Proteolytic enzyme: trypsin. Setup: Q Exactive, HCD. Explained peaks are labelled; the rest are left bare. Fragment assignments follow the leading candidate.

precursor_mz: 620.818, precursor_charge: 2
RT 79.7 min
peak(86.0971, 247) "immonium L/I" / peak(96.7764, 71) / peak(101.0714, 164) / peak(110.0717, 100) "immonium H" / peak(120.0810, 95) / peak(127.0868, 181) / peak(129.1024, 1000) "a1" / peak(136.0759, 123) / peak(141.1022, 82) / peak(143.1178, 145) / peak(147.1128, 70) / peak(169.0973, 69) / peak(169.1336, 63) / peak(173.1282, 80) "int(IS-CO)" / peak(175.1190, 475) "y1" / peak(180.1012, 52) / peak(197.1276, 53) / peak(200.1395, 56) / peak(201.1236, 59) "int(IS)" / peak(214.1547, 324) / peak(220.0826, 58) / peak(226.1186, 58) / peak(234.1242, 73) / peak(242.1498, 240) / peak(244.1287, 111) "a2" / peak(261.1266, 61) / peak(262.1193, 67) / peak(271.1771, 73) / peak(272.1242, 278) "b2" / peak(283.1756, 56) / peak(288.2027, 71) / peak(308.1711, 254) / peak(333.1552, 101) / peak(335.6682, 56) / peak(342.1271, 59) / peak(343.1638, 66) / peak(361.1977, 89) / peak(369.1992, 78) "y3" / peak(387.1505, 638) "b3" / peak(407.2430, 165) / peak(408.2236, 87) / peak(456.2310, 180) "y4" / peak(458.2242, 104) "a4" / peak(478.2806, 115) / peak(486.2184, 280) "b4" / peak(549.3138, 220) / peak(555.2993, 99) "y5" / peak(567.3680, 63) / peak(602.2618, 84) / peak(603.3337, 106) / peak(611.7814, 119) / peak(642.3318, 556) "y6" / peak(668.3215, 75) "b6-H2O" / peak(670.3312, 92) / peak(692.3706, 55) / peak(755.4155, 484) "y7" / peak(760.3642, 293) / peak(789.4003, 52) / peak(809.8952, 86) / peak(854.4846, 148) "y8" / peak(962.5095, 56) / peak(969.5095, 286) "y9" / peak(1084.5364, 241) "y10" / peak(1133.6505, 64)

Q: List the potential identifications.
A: (cam)-VDDVISVSGHR (90%)

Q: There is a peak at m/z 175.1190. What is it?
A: Ion y1 is the peak at m/z 175.1190: the last residue (R), charge 1+.

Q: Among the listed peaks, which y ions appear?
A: y1, y3, y4, y5, y6, y7, y8, y9 and y10.